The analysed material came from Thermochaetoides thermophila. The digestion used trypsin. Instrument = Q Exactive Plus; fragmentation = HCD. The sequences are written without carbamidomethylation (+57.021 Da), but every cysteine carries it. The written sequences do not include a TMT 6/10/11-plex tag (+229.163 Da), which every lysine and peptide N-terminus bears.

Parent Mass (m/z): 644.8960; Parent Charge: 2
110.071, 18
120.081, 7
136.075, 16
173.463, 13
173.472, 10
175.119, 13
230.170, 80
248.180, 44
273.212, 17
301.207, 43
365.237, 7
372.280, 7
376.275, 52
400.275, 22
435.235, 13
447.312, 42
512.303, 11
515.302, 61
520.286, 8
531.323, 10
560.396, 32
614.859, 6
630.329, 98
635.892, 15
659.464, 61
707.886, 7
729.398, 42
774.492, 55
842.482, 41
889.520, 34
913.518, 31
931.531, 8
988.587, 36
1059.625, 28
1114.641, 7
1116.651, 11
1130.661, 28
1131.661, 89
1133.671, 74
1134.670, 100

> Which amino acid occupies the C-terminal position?
K = lysine.

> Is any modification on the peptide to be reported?
None to report.

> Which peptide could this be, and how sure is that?
AVDDVLAK
Confidence: secure
Next best: none close

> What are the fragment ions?
230.170: tag ion
273.212: a1
301.207: b1
372.280: a2
376.275: y1
400.275: b2
447.312: y2
515.302: b3
560.396: y3
630.329: b4
635.892: precursor-18^2+
659.464: y4
729.398: b5
774.492: y5
842.482: b6
889.520: y6
913.518: b7
988.587: y7

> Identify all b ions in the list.
b1, b2, b3, b4, b5, b6 and b7.